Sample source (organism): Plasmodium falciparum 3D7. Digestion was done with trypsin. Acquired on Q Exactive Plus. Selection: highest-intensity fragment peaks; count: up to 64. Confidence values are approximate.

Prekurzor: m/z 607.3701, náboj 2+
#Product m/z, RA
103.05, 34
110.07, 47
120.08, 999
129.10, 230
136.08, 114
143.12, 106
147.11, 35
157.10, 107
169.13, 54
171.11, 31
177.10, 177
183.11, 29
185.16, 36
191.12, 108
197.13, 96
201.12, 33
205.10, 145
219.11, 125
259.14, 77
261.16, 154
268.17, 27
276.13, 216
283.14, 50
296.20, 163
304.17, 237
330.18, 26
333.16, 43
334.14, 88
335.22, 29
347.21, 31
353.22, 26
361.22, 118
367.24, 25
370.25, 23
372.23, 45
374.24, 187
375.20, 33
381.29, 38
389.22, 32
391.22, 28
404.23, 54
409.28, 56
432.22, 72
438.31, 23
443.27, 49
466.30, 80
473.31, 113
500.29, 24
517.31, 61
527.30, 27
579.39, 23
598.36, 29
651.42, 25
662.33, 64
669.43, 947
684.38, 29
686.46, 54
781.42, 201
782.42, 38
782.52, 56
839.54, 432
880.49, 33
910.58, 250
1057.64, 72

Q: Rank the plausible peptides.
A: GVFAGIPVVIGGK
Assignment confidence: confident, 99%
Runners-up: none found

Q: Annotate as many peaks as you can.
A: 147.11 y1; 261.16 y3; 374.24 y4; 473.31 y5; 669.43 y7; 335.22 y7++; 782.52 y8; 839.54 y9; 910.58 y10; 1057.64 y11; 157.10 b2; 304.17 b3; 375.20 b4; 432.22 b5; 527.30 b6-H2O; 129.10 a2; 347.21 a4; 404.23 a5; 143.12 int. GI-CO; 169.13 int. PV-CO; 171.11 int. GI; 191.12 int. FA-CO; 197.13 int. PV; 219.11 int. FA; 268.17 int. GIP; 276.13 int. FAG; 296.20 int. PVV; 367.24 int. GIPV; 389.22 int. FAGI; 409.28 int. IPVV; 466.30 int. PVVIG; 120.08 imm F

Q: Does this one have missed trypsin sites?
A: No.

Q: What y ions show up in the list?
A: y1, y3, y4, y5, y7, y8, y9, y10 and y11.

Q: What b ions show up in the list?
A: b2, b3, b4 and b5.